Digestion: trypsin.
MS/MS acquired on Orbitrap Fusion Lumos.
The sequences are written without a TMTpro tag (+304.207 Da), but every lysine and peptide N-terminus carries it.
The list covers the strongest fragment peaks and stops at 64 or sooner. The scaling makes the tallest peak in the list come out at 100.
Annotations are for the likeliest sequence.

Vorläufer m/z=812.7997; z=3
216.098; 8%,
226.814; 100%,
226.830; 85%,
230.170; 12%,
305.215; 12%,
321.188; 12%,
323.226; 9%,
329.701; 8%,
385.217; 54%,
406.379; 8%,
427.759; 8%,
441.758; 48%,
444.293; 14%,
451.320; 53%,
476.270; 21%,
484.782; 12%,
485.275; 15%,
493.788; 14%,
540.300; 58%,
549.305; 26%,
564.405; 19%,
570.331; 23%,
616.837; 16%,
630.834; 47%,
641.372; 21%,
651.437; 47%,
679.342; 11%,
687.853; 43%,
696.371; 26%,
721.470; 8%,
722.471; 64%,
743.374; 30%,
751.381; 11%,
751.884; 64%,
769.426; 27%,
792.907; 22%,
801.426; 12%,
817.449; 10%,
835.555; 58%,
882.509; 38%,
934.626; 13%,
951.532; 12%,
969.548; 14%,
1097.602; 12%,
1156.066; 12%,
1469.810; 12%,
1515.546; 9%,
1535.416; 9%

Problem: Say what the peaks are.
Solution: 216.098 (int. SQ) | 305.215 (cleaved tag) | 321.188 (b(4)(2+)) | 385.217 (b(5)(2+)) | 441.758 (b(6)(2+)) | 451.320 (y(1)) | 476.270 (b(7)-H2O(2+)) | 485.275 (b(7)(2+)) | 540.300 (b(8)-H2O(2+)) | 549.305 (b(8)(2+)) | 564.405 (y(2)) | 570.331 (b(3)) | 630.834 (b(9)(2+)) | 641.372 (b(4)) | 651.437 (y(3)) | 679.342 (b(10)-NH3(2+)) | 687.853 (b(10)(2+)) | 722.471 (y(4)) | 743.374 (b(11)-NH3(2+)) | 751.884 (b(11)(2+)) | 769.426 (b(5)) | 792.907 (b(12)-NH3(2+)) | 801.426 (b(12)(2+)) | 835.555 (y(5)) | 882.509 (b(6)) | 934.626 (y(6)) | 951.532 (b(7)-H2O) | 969.548 (b(7)) | 1097.602 (b(8))

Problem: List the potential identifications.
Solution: GHAAQLSQYNQVLASLK (0.99)

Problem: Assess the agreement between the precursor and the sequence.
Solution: The m/z calculates to 812.8000, so the error is -0.4 ppm.

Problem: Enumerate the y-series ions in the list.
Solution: y1, y2, y3, y4, y5 and y6.

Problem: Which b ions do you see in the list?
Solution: b3, b4, b5, b6, b7, b8, b9, b10, b11 and b12.

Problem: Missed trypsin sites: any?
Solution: None.